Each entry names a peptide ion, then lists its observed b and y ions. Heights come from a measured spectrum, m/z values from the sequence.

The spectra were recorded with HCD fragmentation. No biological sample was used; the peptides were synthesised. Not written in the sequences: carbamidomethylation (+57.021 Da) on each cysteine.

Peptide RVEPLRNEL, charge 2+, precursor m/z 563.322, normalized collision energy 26
	132.10:71 y1
	256.18:75 b2
	375.19:48 y3
	376.23:343 b6^2
	385.22:979 b3
	433.25:187 b7^2
	497.78:999 b8^2
	595.36:146 b5
	741.43:984 y6
	870.47:166 y7
	969.54:288 y8

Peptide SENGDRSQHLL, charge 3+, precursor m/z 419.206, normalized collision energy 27
	132.10:150 y1
	217.08:308 b2
	245.19:170 y2
	377.22:45 y6^2
	463.25:196 y8^2
	506.22:75 b9^2
	520.27:999 y9^2
	584.79:197 y10^2
	874.36:43 b8

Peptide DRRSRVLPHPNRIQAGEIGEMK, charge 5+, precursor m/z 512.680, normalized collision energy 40
	147.11:999 y1
	224.46:72 b5^3
	257.48:25 b6^3
	278.15:801 y2
	295.18:49 b7^3
	327.53:212 b8^3
	336.19:39 b5^2
	373.22:90 b9^3
	385.72:29 b6^2
	411.22:26 y11^3
	442.26:62 b7^2
	464.22:372 y4
	481.59:36 y13^3
	490.79:209 b8^2
	495.62:38 b12^3
	559.32:162 b9^2
	577.30:201 y5
	616.33:44 y11^2
	618.68:71 b16^3
	661.70:190 b17^3
	673.35:112 y12^2
	706.34:48 y6
	718.40:61 b19^3
	721.87:294 y13^2
	763.37:84 y7

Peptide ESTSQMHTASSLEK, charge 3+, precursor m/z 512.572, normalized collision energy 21
	147.11:127 y1
	217.08:45 b2
	436.73:145 y8^2
	476.27:26 y4
	502.25:911 y9^2
	563.30:89 y5
	566.28:585 y10^2
	609.79:999 y11^2
	634.34:85 y6
	660.32:529 y12^2
	703.83:130 y13^2
	735.39:60 y7
	872.45:27 y8

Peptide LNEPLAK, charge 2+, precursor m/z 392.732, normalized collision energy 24
	147.11:914 y1
	228.13:286 b2
	336.19:190 y6^2
	428.29:391 y4
	557.33:331 y5
	671.37:999 y6

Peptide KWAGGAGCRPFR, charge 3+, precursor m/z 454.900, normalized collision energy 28
	158.09:5 b2^2
	175.12:22 y1
	315.18:15 b2
	386.22:7 b3
	396.70:3 y6^2
	419.24:31 y3
	432.22:5 y7^2
	460.73:13 y8^2
	472.73:4 b9^2
	489.24:130 y9^2
	500.26:4 b5
	524.76:728 y10^2
	571.30:2 b6
	594.79:7 b11^2
	617.80:999 y11^2
	977.47:3 y9
	1048.51:3 y10

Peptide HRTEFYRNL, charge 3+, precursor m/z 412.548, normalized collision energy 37
	132.10:347 y1
	147.59:999 b2^2
	198.11:244 b3^2
	246.14:100 y2
	262.63:907 b4^2
	294.17:482 b2
	336.17:394 b5^2
	395.21:172 b3
	402.25:492 y3
	417.70:179 b6^2
	495.75:153 b7^2
	524.26:807 b4
	549.79:323 y8^2
	565.31:979 y4
	671.33:627 b5
	712.38:611 y5
	834.39:126 b6
	942.47:127 y7

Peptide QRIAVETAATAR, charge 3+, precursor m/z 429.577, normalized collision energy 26
	175.12:138 y1
	209.62:15 y4^2
	235.15:78 b4^2
	246.16:76 y2
	284.68:40 b5^2
	285.17:40 b2
	295.67:56 y6^2
	347.20:380 y3
	349.20:89 b6^2
	360.19:37 y7^2
	398.25:56 b3
	399.73:68 b7^2
	418.24:999 y4
	469.29:517 b4
	489.28:625 y5
	568.36:537 b5
	590.33:606 y6
	697.40:429 b6
	719.37:161 y7
	798.45:125 b7
	869.48:41 b8

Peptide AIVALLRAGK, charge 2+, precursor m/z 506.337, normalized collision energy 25
	147.11:35 y1
	185.13:525 b2
	204.13:29 y2
	275.17:51 y3
	284.20:290 b3
	329.22:16 y6^2
	355.23:210 b4
	364.74:78 y7^2
	369.26:23 b7^2
	404.77:2 b8^2
	414.28:999 y8^2
	431.27:110 y4
	433.28:3 b9^2
	468.32:90 b5
	470.82:88 y9^2
	544.36:286 y5
	581.40:19 b6
	657.44:256 y6
	728.48:484 y7
	737.50:35 b7
	808.54:21 b8
	827.55:419 y8
	865.56:31 b9

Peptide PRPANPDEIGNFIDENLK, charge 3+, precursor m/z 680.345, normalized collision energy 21
	147.11:99 y1
	254.16:108 b2
	260.20:41 y2
	374.24:56 y3
	374.69:347 b7^2
	439.21:999 b8^2
	495.75:704 b9^2
	496.76:160 y8^2
	503.28:108 y4
	524.26:443 b10^2
	525.27:158 y9^2
	536.29:212 b5
	581.29:447 b11^2
	581.81:432 y10^2
	618.31:486 y5
	654.82:679 b12^2
	711.36:249 b13^2
	731.39:601 y6
	748.37:101 b7
	752.37:165 y13^2
	768.88:114 b14^2
	877.42:545 b8
	946.96:80 b17^2
	990.50:153 b9
	992.50:229 y8
	1047.52:85 b10
	1049.53:733 y9
	1161.56:53 b11
	1162.61:130 y10

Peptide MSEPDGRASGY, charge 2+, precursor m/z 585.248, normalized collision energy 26
	182.08:58 y1
	219.08:124 b2
	239.10:58 y2
	326.13:20 y3
	348.12:116 b3
	363.16:6 y7^2
	397.17:7 y4
	411.69:385 y8^2
	445.18:4 b4
	466.20:9 b9^2
	476.21:42 y9^2
	494.71:8 b10^2
	519.73:23 y10^2
	553.27:5 y5
	560.20:6 b5
	610.29:96 y6
	725.32:49 y7
	773.32:7 b7
	822.37:999 y8
	844.36:13 b8
	931.39:21 b9
	951.42:124 y9
	988.42:19 b10
	1038.45:178 y10

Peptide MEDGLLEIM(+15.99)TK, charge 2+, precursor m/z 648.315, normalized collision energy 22
	147.11:29 y1
	248.16:77 y2
	261.09:598 b2
	376.12:187 b3
	395.20:160 y3
	433.14:115 b4
	508.28:257 y4
	546.22:320 b5
	582.79:70 y10^2
	637.32:594 y5
	659.31:192 b6
	750.41:999 y6
	788.35:125 b7
	863.49:121 y7
	901.43:58 b8
	920.51:281 y8
	1035.54:983 y9
	1048.47:44 b9
	1149.52:24 b10
	1164.58:202 y10

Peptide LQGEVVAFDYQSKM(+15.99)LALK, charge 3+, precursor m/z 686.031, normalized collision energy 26
	147.11:28 y1
	242.15:325 b2
	260.20:24 y2
	299.17:31 b3
	331.23:12 y3
	428.21:32 b4
	444.32:12 y4
	527.28:16 b5
	549.30:38 y9^2
	591.35:12 y5
	606.82:20 y10^2
	626.35:6 b6
	680.35:166 y11^2
	715.87:199 y12^2
	765.41:243 y13^2
	806.48:27 y7
	814.94:147 y14^2
	879.46:58 y15^2
	907.97:999 y16^2
	934.54:16 y8
	972.00:59 y17^2
	1097.60:19 y9
	1212.63:23 y10
	1359.70:24 y11
	1430.73:27 y12

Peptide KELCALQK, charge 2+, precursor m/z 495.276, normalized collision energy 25
	147.11:269 y1
	258.14:178 b2
	275.17:138 y2
	358.19:34 b6^2
	366.71:14 y6^2
	371.23:75 b3
	388.26:70 y3
	422.22:12 b7^2
	431.23:10 y7^2
	459.29:98 y4
	531.26:47 b4
	602.30:152 b5
	619.32:225 y5
	715.38:300 b6
	732.41:764 y6
	843.44:321 b7
	861.45:999 y7